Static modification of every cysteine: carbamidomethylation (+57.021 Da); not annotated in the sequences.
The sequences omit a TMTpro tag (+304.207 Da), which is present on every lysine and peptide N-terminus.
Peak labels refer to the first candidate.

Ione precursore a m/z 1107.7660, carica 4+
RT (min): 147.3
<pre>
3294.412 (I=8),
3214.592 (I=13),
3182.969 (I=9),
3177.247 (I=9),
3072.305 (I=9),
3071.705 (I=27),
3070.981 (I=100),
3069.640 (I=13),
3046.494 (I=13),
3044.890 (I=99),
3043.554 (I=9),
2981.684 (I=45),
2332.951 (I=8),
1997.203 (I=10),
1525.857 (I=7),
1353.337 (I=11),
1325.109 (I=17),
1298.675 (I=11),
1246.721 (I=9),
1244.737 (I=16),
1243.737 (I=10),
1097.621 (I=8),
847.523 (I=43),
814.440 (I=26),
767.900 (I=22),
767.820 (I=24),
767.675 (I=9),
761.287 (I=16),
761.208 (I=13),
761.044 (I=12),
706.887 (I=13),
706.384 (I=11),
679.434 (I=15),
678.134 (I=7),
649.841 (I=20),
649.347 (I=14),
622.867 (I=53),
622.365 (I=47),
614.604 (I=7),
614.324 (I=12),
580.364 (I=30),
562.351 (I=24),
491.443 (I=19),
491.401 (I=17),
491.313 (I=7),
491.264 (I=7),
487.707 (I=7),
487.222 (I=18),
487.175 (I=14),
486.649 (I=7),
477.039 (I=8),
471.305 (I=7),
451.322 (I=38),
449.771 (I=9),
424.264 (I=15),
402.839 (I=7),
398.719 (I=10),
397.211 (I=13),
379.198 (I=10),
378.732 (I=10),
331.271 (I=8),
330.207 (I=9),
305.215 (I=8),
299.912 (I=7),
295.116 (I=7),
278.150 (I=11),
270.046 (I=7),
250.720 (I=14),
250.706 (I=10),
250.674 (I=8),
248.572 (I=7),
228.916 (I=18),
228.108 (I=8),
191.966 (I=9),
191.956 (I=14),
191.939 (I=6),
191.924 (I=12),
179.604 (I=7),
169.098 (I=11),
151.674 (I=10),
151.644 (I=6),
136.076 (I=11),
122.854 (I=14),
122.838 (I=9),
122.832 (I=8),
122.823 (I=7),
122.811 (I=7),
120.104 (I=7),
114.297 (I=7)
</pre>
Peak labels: 451.32 = y1, 580.36 = y2, 679.43 = y3, 847.52 = y5, 424.26 = y5^2+, 1243.74 = y9, 622.37 = y9^2+, 614.32 = b3, 814.44 = b5, 649.35 = b10^2+, 562.35 = y2-H2O, 398.72 = b5-H2O^2+, 471.31 = a2, 397.21 = int. PPTT, 136.08 = immonium Y, 305.22 = intact tag, 622.87 = y9^2+ isotope
Proposed peptides:
  GHDLSPLASDILTNTS[Phospho]GS[Phospho]M[Oxidation]DEGDDYLPPTTPAVEK: long shot
  GHDLSPLASDILT[Phospho]NTS[Phospho]GSM[Oxidation]DEGDDYLPPTTPAVEK: long shot
  GHDLSPLASDILT[Phospho]NTSGS[Phospho]M[Oxidation]DEGDDYLPPTTPAVEK: long shot
  GHDLSPLASDILTNT[Phospho]S[Phospho]GSM[Oxidation]DEGDDYLPPTTPAVEK: long shot

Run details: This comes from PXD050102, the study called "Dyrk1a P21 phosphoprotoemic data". Material from Mus musculus was analysed. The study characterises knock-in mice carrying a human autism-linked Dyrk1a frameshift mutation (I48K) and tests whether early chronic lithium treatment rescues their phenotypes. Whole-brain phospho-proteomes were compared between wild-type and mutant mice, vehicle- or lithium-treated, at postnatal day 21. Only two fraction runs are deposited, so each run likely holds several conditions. Experimental condition: material: whole brain; time: postnatal day 21; extract: phosphopeptide immunoaffinity enrichment. Digestion protease: trypsin. The instrument in this experiment was Orbitrap Fusion; ions were fragmented by HCD.